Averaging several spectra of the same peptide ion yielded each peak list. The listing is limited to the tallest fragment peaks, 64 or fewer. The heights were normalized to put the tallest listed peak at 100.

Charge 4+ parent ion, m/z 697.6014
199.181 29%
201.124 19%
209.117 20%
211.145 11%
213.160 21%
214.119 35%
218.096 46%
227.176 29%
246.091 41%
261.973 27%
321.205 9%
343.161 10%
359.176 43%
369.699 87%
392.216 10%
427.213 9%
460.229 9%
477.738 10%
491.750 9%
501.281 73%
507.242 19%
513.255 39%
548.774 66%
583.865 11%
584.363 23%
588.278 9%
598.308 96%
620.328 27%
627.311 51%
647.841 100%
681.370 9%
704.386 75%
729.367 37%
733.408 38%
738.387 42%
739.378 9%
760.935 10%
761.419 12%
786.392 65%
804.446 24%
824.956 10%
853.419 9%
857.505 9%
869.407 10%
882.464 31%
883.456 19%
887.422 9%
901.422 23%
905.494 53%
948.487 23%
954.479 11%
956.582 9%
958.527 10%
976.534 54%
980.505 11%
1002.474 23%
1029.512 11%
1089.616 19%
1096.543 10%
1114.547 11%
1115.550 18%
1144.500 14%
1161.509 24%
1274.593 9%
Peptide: NMITGAAQM[+15.9949]DGAILVVAA[+42.0470]TDGPMPQTR
Assignment confidence: 0.90
Modified residues: oxidation on M9 and trimethylation on A18 | Calculated mass: 2786.3765 Da | Intensity explained: 22% | Residues whose order the peaks leave open: N1-M2, G5-A6, A7-A17, P22-M23, P24-R27
Annotation: 218.096 -> a2+, 246.091 -> b2+, 359.176 -> b3+, 460.229 -> b4+, 501.281 -> y4+, 588.278 -> b6+, 729.367 -> y6+, 786.392 -> y7+, 901.422 -> y8+, 1002.474 -> y9+, 1115.550 -> y10+

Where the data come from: This sample is of Escherichia coli origin. The fragmentation method was HCD.